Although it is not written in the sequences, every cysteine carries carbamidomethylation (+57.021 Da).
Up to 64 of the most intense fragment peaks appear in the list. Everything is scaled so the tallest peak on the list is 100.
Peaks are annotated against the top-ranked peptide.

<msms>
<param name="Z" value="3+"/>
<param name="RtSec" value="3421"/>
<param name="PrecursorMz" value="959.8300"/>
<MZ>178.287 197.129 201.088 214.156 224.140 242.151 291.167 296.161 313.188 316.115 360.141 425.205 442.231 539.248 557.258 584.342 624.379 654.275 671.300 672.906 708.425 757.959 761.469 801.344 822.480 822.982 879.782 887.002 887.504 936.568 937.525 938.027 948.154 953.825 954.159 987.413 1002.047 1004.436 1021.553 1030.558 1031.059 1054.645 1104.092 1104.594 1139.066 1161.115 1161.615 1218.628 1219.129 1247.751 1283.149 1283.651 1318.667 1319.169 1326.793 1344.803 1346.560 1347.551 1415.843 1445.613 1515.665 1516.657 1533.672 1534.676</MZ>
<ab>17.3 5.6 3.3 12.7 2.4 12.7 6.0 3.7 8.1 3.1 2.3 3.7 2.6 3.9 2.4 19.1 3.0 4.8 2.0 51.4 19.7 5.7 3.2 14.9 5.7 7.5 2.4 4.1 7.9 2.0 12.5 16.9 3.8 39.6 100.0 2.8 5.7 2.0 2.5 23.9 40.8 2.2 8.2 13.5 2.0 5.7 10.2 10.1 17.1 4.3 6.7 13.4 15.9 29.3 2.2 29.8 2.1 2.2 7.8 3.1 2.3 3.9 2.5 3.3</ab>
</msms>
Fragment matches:
m/z 197.129: int PV
m/z 201.088: int AE
m/z 214.156: a2
m/z 224.140: b2-H2O
m/z 242.151: b2
m/z 291.167: y3
m/z 296.161: b3-NH3
m/z 313.188: b3
m/z 316.115: int AED
m/z 360.141: int ETE
m/z 425.205: b4-NH3
m/z 442.231: b4
m/z 539.248: b5-H2O
m/z 557.258: b5
m/z 584.342: y6
m/z 624.379: y12 2+
m/z 654.275: b6-NH3
m/z 671.300: b6
m/z 672.906: y13 2+
m/z 708.425: y14 2+
m/z 757.959: y15 2+
m/z 801.344: b7-NH3
m/z 822.480: y16 2+
m/z 822.982: y16 2+ iso1
m/z 887.002: y17 2+
m/z 887.504: y17 2+ iso1
m/z 936.568: y9
m/z 937.525: y18 2+
m/z 938.027: y18 2+ iso1
m/z 953.825: precursor-H2O 3+
m/z 954.159: precursor-NH3 3+
m/z 987.413: b9-NH3
m/z 1002.047: y19 2+
m/z 1004.436: b9
m/z 1021.553: y20-H2O 2+
m/z 1030.558: y20 2+
m/z 1031.059: y20 2+ iso1
m/z 1104.092: y21 2+
m/z 1104.594: y21 2+ iso1
m/z 1139.066: b21-NH3 2+
m/z 1161.115: y22 2+
m/z 1161.615: y22 2+ iso1
m/z 1218.628: y23 2+
m/z 1219.129: y23 2+ iso1
m/z 1247.751: y12
m/z 1283.149: y24 2+
m/z 1283.651: y24 2+ iso1
m/z 1318.667: y25 2+
m/z 1319.169: y25 2+ iso1
m/z 1326.793: y13-H2O
m/z 1344.803: y13
m/z 1415.843: y14
m/z 1445.613: b13-NH3
m/z 1515.665: b14-H2O
m/z 1516.657: b14-NH3
m/z 1533.672: b14
m/z 1534.676: b14 iso1
Best match: QLAEDNFGETEEVAPPTLRPVPPVSGK
Reliability: 99%
Theoretical neutral mass: 2876.4556 Da | Precursor error: +4.4 ppm | Bonds covered: 17 of 26 | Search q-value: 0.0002 | From protein: PEP-dependent dihydroxyacetone kinase, phosphoryl donor subunit DhaM (dhaM, P37349)

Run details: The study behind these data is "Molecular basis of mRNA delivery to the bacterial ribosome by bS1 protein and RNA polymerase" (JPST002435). Sample source (organism): Escherichia coli. Experimental condition: fraction: peptide SEC fraction 8. enzyme=trypsin. Setup: Orbitrap Fusion Lumos, HCD.